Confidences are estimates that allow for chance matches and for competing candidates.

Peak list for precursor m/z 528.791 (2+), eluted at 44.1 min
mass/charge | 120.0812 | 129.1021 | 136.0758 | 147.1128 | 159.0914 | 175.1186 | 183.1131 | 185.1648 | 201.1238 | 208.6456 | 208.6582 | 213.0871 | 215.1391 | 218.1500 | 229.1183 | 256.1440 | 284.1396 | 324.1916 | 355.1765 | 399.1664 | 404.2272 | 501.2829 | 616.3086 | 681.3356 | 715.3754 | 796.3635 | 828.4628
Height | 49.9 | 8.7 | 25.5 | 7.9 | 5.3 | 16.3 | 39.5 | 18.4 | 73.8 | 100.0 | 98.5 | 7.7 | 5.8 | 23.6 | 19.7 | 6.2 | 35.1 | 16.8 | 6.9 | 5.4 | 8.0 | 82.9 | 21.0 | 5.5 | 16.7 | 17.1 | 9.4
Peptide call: EVLVDPWAK (high, 99%)
PTMs: none
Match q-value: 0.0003
Observed mass: 1055.567 Da
Order not fixed by the main ion series: E1-V2
Annotation:
ion	m/z
y4	501.2829
a2	201.1238
y2	218.1500
y5	616.3086
b2	229.1183
b3-H2O	324.1916
y6	715.3754
y7	828.4628
y1-H2O	129.1021
y3	404.2272
y1	147.1128
int(PWA)	355.1765
int(DPW)	399.1664
imm W	159.0914

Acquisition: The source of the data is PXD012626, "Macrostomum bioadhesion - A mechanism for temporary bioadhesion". The sample originates from Macrostomum lignano. Sample conditions: strain: DV1; material: tail tissue; extract: deglycosylated. The peptides result from digestion with trypsin. Acquisition: HCD on Q Exactive.